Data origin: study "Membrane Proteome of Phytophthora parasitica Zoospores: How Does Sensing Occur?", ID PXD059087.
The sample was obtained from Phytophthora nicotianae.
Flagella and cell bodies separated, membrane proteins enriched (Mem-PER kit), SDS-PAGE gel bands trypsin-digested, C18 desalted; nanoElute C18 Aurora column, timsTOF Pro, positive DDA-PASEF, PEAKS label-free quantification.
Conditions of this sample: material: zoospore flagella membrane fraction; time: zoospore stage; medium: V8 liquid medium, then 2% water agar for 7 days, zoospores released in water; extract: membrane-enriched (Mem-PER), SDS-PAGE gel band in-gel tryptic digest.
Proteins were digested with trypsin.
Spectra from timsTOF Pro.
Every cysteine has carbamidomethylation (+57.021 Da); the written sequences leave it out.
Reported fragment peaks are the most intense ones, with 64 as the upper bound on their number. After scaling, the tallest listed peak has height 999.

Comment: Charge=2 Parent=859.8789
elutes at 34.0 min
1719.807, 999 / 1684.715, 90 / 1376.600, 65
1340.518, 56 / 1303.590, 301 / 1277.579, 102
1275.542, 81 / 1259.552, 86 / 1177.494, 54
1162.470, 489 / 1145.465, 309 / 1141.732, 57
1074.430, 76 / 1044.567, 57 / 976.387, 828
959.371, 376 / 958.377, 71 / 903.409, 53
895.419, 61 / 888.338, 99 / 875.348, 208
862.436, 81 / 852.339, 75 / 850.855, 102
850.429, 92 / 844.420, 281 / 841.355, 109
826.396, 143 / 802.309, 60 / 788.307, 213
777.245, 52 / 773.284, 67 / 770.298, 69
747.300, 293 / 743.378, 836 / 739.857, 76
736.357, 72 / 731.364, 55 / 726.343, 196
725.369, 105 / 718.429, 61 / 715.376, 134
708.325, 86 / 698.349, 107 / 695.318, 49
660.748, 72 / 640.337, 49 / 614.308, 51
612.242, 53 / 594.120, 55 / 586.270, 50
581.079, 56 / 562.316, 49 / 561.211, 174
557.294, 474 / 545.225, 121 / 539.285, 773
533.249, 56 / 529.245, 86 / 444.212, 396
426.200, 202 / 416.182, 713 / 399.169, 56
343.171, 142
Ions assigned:
416.182 y4
545.225 y5
788.307 y7
875.348 y8
976.387 y9
1162.470 y10
1275.542 y11
1376.600 y12
444.212 b4
557.294 b5
743.378 b6
844.420 b7
1303.590 b11
770.298 y7-H2O
958.377 y9-H2O
959.371 y9-NH3
426.200 b4-H2O
539.285 b5-H2O
725.369 b6-H2O
726.343 b6-NH3
715.376 a6
Peptide matches:
* DNLTLWTSDQEPDNA [99%]
Modifications: none
Formula: C72H107N19O30
Calculated mass: 1717.7431 Da
Error: +0.1 ppm
Termini: one end was not made by the enzyme
Stretches of unproven order: D1-L3, D9-Q10, P12-A15